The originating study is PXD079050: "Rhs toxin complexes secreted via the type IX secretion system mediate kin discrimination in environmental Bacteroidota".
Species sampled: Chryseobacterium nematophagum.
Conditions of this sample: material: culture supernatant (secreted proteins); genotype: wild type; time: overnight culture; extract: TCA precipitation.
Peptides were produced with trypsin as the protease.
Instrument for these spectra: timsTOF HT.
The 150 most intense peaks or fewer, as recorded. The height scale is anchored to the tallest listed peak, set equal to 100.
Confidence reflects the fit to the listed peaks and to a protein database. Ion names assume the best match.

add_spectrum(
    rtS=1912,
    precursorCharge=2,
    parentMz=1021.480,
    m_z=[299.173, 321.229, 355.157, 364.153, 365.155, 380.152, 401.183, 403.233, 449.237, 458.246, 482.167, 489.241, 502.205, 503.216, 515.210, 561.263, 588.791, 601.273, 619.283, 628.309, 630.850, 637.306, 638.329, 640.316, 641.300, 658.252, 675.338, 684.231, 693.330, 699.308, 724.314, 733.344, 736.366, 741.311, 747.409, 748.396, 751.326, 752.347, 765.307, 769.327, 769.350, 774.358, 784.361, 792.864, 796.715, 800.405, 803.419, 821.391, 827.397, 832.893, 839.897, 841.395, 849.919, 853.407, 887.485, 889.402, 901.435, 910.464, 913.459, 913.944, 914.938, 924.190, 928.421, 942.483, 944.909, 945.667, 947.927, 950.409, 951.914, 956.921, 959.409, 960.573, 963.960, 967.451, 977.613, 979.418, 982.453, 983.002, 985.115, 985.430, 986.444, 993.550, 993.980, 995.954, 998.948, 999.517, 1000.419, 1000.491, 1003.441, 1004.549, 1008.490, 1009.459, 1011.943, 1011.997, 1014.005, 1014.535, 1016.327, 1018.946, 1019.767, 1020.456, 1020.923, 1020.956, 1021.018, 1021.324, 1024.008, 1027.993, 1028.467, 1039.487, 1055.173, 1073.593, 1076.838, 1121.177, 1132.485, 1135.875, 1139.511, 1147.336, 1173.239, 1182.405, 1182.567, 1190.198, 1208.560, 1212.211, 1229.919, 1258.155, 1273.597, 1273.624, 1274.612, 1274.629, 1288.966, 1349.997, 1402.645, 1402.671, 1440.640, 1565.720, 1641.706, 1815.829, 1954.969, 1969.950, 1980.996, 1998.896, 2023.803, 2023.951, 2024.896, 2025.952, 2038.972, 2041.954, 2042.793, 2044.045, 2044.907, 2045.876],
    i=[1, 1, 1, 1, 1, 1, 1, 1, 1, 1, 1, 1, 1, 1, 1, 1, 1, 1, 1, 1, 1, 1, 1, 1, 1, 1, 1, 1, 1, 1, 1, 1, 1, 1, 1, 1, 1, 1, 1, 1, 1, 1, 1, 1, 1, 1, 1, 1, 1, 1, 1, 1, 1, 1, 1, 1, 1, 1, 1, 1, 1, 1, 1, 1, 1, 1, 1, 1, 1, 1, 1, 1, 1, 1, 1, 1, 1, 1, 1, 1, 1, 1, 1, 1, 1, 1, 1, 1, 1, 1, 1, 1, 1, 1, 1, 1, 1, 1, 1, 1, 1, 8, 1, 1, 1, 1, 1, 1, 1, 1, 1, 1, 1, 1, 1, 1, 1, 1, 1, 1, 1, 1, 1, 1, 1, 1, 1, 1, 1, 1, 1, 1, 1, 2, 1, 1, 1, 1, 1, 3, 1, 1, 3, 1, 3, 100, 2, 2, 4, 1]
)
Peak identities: y3 +IDR = 403.23; y6 +SEK = 747.41; y7 +Y = 910.46; y8 +Q(+0.98) = 1039.49; y9 2+ +H = 588.79; y10 +P = 1273.62; y10 2+ = 637.31; y11 +E = 1402.67; y12 +Y = 1565.72; y13 2+ +I = 839.90; y14 2+ +F = 913.46; b3 +SEF = 364.15; b6 +IYE = 769.35; b8 +PH = 1003.44; b9 +Q(+0.98) = 1132.49; y10-H2O 2+ = 628.31; y11-NH3 2+ = 693.33; y12-H2O 2+ = 774.36; b6-H2O = 751.33; b8-H2O = 985.43; p = 2041.95; b3 iso1 = 365.16; y10 iso1 = 1274.63
Top candidate: SEFIYEPHQ(+0.98)YSEKIDR
Reliability: 40%
Also possible: another sequence or form (60%)